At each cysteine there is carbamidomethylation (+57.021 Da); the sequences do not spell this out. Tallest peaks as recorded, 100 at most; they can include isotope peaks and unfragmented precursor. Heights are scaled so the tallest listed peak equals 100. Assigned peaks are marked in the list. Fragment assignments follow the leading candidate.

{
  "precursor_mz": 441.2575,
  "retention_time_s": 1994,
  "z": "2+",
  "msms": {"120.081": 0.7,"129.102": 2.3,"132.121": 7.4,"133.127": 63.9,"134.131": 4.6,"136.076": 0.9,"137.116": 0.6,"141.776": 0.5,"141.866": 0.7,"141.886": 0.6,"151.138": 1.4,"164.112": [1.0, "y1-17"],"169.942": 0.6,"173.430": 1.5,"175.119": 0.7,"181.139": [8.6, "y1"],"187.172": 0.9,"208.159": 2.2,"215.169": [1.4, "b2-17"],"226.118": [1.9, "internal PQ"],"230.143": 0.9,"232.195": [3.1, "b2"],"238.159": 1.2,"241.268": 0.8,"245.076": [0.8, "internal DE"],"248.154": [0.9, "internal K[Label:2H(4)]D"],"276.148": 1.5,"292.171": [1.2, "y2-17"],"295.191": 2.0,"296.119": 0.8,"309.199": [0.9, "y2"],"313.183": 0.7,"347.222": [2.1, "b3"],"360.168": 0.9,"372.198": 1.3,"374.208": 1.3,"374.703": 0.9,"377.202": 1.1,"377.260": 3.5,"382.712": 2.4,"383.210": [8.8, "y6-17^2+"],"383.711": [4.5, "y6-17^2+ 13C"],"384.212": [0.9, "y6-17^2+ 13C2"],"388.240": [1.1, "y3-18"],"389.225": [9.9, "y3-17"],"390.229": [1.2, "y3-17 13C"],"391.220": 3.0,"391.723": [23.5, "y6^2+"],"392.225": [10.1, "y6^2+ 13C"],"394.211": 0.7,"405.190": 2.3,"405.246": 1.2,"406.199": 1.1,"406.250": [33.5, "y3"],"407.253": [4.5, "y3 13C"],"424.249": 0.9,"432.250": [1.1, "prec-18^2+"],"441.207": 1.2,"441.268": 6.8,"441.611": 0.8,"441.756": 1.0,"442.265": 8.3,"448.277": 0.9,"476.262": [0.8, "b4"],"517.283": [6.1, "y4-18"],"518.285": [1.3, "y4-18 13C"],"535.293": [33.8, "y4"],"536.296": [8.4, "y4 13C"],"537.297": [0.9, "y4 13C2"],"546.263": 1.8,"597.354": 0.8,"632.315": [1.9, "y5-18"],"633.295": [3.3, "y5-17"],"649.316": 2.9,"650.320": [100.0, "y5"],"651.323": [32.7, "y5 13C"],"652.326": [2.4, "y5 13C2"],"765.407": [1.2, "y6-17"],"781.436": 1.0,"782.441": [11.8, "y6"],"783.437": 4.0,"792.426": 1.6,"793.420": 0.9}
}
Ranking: {"VK[Label:2H(4)]DEPQR[Label:13C(6)]": "99%"}
Mods: a SILAC label on K2 and a heavy SILAC label on R7
Molecular formula: C30[13C]6H58[2H]4N12O13
Calculated mass: 880.5012 Da
Mass error: -0.8 ppm
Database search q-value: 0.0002

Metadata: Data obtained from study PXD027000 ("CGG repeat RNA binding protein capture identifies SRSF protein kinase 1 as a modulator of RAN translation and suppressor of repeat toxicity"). Species sampled: Homo sapiens. Sample details: strain: HEK293T; material: cells; extract: FLAG pull-down of PP7-tagged RNA. Cleavage enzyme: trypsin. The mass spectrometer used was Orbitrap Fusion, with HCD as the fragmentation method.